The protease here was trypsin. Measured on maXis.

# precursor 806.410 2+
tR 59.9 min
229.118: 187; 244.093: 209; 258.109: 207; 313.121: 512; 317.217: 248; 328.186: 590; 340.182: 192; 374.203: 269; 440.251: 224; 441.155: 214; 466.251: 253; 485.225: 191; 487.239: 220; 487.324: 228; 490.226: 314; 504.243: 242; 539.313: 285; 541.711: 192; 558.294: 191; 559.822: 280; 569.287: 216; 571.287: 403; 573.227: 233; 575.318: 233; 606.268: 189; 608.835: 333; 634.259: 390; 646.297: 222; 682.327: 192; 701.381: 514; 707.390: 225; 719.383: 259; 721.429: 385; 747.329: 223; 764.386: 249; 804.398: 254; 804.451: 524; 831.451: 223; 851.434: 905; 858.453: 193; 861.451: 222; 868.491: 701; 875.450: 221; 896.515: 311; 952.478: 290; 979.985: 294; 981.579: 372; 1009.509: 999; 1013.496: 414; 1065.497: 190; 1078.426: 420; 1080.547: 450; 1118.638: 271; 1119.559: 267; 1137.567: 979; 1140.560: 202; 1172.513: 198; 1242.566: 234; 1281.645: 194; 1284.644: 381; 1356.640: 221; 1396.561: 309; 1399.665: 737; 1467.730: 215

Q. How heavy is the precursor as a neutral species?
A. It is 1610.805 Da, since (m/z − 1.00728) × 2 gives that value.

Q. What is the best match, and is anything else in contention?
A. VLDFGAGTGSGFWAVK (99%)

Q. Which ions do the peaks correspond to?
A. y3 317.22 | b3 328.19 | y12++ 569.29 | y6 707.39 | y8 851.43 | y9 952.48 | y10 1009.51 | y11 1080.55 | y12-H2O 1119.56 | y12 1137.57 | y13 1284.64 | y14 1399.67

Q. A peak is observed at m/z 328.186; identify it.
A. m/z 328.186 = b3; the first 3 residues (VLD), charge 1+.

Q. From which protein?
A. F1N19.17 (Q9SGV5), residues 139 to 154; the same sequence is also encoded elsewhere (other genes: 4).

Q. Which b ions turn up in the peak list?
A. b3.